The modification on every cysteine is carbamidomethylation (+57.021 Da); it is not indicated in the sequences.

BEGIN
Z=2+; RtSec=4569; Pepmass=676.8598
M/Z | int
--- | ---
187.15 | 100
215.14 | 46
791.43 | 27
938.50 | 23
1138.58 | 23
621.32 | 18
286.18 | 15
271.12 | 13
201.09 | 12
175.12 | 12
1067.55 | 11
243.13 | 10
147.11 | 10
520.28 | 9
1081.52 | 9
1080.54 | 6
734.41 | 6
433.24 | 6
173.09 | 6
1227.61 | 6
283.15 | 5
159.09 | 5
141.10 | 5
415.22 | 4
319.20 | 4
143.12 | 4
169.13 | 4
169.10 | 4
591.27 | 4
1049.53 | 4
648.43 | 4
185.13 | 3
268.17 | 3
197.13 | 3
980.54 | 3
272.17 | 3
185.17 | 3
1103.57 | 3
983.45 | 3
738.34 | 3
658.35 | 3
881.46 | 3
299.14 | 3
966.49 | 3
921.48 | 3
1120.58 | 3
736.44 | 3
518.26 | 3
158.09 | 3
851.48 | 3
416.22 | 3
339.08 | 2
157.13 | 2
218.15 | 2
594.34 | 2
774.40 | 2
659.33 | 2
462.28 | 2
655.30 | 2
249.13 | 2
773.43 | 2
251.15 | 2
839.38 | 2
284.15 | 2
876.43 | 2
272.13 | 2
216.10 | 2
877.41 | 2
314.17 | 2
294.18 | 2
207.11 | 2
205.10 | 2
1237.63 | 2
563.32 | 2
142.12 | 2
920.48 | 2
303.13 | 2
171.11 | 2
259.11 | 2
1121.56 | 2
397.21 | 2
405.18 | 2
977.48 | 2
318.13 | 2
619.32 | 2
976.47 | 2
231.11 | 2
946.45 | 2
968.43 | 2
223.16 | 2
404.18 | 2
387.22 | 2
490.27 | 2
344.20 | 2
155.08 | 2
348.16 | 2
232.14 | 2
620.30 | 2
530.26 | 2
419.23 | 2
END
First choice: TLAEFGLTSNTAK - 0.99
Modified residues: none; Measured neutral mass: 1351.705 Da; Order not shown by the fragments: T1-L2
Peak annotations: 143.12 [int GL-CO]; 147.11 [y1]; 155.08 [int TA-H2O]; 157.13 [int LA-CO]; 171.11 [int GL]; 173.09 [int TA]; 185.13 [int LA]; 187.15 [a2]; 197.13 [b2-H2O]; 201.09 [int AE]; 205.10 [int FG]; 215.14 [b2]; 216.10 [int NT]; 218.15 [y2]; 268.17 [b3-H2O]; 286.18 [b3]; 303.13 [int TSN]; 314.17 [int LAE]; 319.20 [y3]; 348.16 [int AEF]; 397.21 [b4-H2O]; 404.18 [int TSNT]; 405.18 [int AEFG]; 415.22 [b4]; 416.22 [y4-NH3]; 419.23 [int FGLT]; 433.24 [y4]; 520.28 [y5]; 619.32 [b6]; 621.32 [y6]; 734.41 [y7]; 773.43 [y8-H2O]; 791.43 [y8]; 920.48 [b9]; 921.48 [y9-NH3]; 938.50 [y9]; 1049.53 [y10-H2O]; 1067.55 [y10]; 1121.56 [y11-NH3]; 1138.58 [y11]

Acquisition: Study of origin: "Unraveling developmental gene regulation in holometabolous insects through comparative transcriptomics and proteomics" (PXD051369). Biological source: Bombyx mori. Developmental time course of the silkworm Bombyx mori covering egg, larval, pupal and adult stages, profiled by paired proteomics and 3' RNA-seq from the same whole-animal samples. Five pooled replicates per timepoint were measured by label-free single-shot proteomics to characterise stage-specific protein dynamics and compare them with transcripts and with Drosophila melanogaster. Recorded for this sample: material: whole animal; time: egg, freshly laid (white); stage: egg. For digestion, trypsin was used. MS2 spectra: HCD, acquired on Orbitrap Exploris 480.